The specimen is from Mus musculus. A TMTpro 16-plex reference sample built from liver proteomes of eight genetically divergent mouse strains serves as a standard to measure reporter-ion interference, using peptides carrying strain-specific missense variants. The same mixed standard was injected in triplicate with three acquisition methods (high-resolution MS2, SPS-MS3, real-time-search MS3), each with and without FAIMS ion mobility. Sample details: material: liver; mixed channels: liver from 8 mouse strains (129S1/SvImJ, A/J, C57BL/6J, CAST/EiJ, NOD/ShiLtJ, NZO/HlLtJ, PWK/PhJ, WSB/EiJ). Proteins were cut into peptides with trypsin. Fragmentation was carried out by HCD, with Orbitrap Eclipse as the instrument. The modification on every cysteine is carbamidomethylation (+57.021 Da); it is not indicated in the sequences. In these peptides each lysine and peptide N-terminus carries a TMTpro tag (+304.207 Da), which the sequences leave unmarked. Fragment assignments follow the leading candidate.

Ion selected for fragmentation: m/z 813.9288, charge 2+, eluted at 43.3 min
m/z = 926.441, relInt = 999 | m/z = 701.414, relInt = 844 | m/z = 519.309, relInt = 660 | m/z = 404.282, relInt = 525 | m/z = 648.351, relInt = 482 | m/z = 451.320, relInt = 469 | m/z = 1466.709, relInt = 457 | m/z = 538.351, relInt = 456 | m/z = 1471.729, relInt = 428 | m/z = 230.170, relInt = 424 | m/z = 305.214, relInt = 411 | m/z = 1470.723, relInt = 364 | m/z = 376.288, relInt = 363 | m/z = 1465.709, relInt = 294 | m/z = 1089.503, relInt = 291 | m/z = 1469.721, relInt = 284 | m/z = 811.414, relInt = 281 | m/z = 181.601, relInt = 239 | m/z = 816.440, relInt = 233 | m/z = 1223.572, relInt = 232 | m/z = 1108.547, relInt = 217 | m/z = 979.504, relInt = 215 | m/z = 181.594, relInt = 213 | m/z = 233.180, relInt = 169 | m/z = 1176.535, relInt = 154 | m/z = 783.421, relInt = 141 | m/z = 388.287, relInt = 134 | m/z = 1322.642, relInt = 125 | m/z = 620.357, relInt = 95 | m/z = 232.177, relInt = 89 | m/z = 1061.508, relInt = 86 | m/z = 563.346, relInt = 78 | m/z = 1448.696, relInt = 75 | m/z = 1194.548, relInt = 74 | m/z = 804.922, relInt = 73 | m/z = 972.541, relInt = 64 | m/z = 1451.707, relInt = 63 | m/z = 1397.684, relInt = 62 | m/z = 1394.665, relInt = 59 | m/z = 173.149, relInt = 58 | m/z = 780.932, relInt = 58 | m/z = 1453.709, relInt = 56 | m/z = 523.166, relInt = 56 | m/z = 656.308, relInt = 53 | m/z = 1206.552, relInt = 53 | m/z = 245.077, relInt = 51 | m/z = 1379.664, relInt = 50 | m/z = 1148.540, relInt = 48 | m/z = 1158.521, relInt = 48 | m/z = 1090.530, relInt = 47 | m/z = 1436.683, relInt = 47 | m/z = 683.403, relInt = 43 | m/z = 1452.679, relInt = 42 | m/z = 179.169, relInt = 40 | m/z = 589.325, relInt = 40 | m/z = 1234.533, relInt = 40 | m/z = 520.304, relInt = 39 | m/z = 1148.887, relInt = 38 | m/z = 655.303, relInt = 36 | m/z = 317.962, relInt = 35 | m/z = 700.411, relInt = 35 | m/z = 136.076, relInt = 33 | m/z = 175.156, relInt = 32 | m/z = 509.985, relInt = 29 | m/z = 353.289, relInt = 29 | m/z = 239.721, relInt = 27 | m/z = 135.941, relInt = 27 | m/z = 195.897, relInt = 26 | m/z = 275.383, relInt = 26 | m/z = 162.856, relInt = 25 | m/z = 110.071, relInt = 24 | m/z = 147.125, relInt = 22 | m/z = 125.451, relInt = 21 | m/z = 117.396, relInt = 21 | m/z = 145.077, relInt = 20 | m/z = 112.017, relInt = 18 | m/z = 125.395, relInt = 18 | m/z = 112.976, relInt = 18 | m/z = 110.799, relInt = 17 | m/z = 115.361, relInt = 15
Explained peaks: 451.320 (y1 +K), 538.351 (y2 +S), 701.414 (y3 +Y), 816.440 (y4 +D), 979.504 (y5 +Y), 1108.547 (y6 +E), 1223.572 (y7 +D), 404.282 (b1 +V), 519.309 (b2 +D), 648.351 (b3 +E), 811.414 (b4 +Y), 926.441 (b5 +D), 1089.503 (b6 +Y), 1176.535 (b7 +S), 683.403 (y3-H2O), 1090.530 (y6-H2O), 1206.552 (y7-NH3), 1158.521 (b7-H2O), 376.288 (a1), 620.357 (a3), 783.421 (a4), 1061.508 (a6), 1148.540 (a7), 804.922 (precursor-H2O++), 245.077 (int(DE)), 523.166 (int(DEYD)), 136.076 (Y immonium), 305.214 (tag ion), 520.304 (b2 isotope)
Interpretation: VDEYDYSK
Probability: 0.99
Formula: C61[13C]14H113N11[15N]4O24 | Calculated monoisotopic mass: 1625.8434 Da | Matched intensity: 62% | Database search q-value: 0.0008 | Organism: Mus musculus | Order taken from the database: none